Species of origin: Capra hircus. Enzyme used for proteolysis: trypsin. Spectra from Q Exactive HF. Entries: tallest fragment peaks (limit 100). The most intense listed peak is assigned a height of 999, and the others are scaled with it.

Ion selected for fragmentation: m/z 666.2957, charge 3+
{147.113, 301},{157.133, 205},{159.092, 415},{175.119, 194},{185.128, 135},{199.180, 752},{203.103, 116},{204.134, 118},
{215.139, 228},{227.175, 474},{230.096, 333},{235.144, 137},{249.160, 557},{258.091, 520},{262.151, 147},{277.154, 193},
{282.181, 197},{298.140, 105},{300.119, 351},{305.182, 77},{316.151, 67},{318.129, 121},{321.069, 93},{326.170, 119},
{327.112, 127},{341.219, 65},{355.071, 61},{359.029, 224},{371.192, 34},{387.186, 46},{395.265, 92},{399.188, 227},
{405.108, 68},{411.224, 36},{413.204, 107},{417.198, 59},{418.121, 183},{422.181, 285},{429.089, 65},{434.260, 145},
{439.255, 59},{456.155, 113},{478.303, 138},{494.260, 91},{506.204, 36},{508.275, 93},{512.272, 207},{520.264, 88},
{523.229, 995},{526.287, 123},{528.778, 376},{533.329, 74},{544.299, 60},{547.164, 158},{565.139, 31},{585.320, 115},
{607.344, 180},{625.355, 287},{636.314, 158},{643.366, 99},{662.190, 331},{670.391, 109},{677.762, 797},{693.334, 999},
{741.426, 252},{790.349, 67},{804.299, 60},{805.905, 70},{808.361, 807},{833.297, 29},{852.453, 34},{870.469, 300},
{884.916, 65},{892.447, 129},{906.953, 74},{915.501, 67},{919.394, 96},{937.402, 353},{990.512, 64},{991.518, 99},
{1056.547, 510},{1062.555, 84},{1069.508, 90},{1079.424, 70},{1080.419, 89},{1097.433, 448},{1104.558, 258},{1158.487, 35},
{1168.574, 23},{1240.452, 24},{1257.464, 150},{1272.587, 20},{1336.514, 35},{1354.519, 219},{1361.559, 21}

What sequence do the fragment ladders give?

The precursor m/z of 666.2957 at charge 3+ translates to a neutral mass of 1995.865 Da.

Reading the y ions from the C-terminus, with water plus a proton (19.018) as the start:
y1 175.119: +156.101 = R
y2 262.151: +87.032 = S
y3 422.181: +160.030 = C(+57.02)
y4 523.229: +101.048 = T
y5 636.314: +113.085 = L/I
y6 693.334: +57.020 = G
y7 808.361: +115.027 = D
y8 937.402: +129.041 = E
y9 1097.433: +160.031 = C(+57.02)
y10 1257.464: +160.031 = C(+57.02)
y11 1354.519: +97.055 = P
MH+ minus the last y ion: 642.35 = a gap that this step does not resolve

The b-ion series, read from the N-terminus, with a start of 1.007 (one proton):
b2 227.175: +226.168 = a mass that would fit L/I + L/I
b? 544.299: +317.124 = a gap (could be M + W, in either order)
b? 643.366: +99.067 = V
b? 1361.559: +718.193 = a gap that this step does not resolve

Sequence with mass gaps: <226.168><317.124>VPC(+57.02)C(+57.02)EDGLTC(+57.02)SR. Each L may be isoleucine.

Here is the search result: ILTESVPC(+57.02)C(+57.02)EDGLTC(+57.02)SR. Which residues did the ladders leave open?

226.168 = IL (calculated 226.168)
317.124 = TES (calculated 317.122)
Whole peptide: calculated 1995.870 Da, measured 1995.865.

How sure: secure, 99%
Peak identities:
175.119  y1
199.180  a2
215.139  internal-LT
227.175  b2
230.096  internal-PC(+57.02)-CO
258.091  internal-PC(+57.02)
262.151  y2
298.140  internal-ESV-H2O
300.119  internal-TES-H2O
316.151  internal-ESV
318.129  internal-TES
321.069  internal-C(+57.02)C(+57.02)
387.186  internal-DGLT
405.108  internal-C(+57.02)ED
413.204  internal-ESVP
417.198  internal-TESV
418.121  internal-PC(+57.02)C(+57.02)
422.181  y3
439.255  b4-H2O
506.204  y4-NH3
523.229  y4
526.287  b5-H2O
544.299  b5
547.164  internal-PC(+57.02)C(+57.02)E
565.139  internal-C(+57.02)C(+57.02)ED
625.355  b6-H2O
636.314  y5
643.366  b6
662.190  internal-PC(+57.02)C(+57.02)ED
677.762  y11(2+)
693.334  y6
790.349  y7-H2O
808.361  y7
919.394  y8-H2O
937.402  y8
1079.424  y9-H2O
1080.419  y9-H2O+i
1097.433  y9
1257.464  y10
1336.514  y11-H2O
1354.519  y11
1361.559  b12